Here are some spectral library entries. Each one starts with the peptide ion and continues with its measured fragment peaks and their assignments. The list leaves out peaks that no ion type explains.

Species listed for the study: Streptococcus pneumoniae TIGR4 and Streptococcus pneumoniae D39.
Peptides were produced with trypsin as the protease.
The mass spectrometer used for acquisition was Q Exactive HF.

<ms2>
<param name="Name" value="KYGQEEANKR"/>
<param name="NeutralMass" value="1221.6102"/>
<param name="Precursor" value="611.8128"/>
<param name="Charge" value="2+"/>
<Mz>931.447 175.118 488.302 746.382 617.333 136.075 603.291</Mz>
<intensity>100 89 58 58 39 35 32</intensity>
<assignment>"y8" "y1" "y4" "y6" "y5" "immonium Y" "p-NH3 2+"</assignment>
</ms2>
How sure: very strong